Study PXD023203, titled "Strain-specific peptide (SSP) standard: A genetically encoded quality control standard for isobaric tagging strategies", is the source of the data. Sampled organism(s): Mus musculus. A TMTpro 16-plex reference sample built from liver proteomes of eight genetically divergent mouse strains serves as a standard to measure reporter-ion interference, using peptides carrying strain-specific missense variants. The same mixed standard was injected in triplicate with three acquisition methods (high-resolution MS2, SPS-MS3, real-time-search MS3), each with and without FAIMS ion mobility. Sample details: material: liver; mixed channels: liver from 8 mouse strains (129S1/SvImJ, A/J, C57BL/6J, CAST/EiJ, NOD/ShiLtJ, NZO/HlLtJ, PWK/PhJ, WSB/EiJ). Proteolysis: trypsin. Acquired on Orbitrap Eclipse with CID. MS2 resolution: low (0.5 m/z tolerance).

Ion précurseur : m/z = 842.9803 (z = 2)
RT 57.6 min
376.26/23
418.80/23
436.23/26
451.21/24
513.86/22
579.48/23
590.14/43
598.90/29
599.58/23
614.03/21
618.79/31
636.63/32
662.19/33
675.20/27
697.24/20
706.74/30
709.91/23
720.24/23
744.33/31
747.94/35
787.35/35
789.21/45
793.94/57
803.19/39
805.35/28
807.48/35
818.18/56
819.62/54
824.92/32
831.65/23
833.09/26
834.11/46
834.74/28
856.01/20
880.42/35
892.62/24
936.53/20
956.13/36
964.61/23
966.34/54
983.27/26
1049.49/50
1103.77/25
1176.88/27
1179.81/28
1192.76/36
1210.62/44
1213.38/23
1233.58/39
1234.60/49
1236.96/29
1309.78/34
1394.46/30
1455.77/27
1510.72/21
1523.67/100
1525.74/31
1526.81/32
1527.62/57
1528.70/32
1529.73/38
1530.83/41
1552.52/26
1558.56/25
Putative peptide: [TMTpro]-AVS[Formyl]SQMIGQK[TMTpro]
Posterior probability: 0.75
Not ruled out: [TMTpro]-AVSS[Formyl]QMIGQK[TMTpro], probability 0.15
Positional isomers that this scan does not fully resolve.
Taxon: Mus musculus
Neutral mass: 1683.946 Da
Interpreted peaks (first sequence):
376.26/23 = b1
418.80/23 = unassigned
436.23/26 = unassigned
451.21/24 = y1
513.86/22 = unassigned
579.48/23 = y2
590.14/43 = unassigned
598.90/29 = unassigned
599.58/23 = unassigned
614.03/21 = unassigned
618.79/31 = unassigned
636.63/32 = unassigned
662.19/33 = unassigned
675.20/27 = unassigned
697.24/20 = unassigned
706.74/30 = unassigned
709.91/23 = unassigned
720.24/23 = unassigned
744.33/31 = unassigned
747.94/35 = unassigned
787.35/35 = b5-H2O
789.21/45 = unassigned
793.94/57 = unassigned
803.19/39 = unassigned
805.35/28 = b5
807.48/35 = unassigned
818.18/56 = unassigned
819.62/54 = unassigned
824.92/32 = unassigned
831.65/23 = unassigned
833.09/26 = unassigned
834.11/46 = precursor-H2O++
834.74/28 = unassigned
856.01/20 = unassigned
880.42/35 = y5
892.62/24 = unassigned
936.53/20 = b6
956.13/36 = unassigned
964.61/23 = unassigned
966.34/54 = unassigned
983.27/26 = unassigned
1049.49/50 = b7
1103.77/25 = unassigned
1176.88/27 = unassigned
1179.81/28 = unassigned
1192.76/36 = unassigned
1210.62/44 = y8
1213.38/23 = unassigned
1233.58/39 = unassigned
1234.60/49 = b9
1236.96/29 = unassigned
1309.78/34 = y9
1394.46/30 = unassigned
1455.77/27 = unassigned
1510.72/21 = unassigned
1523.67/100 = unassigned
1525.74/31 = unassigned
1526.81/32 = unassigned
1527.62/57 = unassigned
1528.70/32 = unassigned
1529.73/38 = unassigned
1530.83/41 = unassigned
1552.52/26 = unassigned
1558.56/25 = unassigned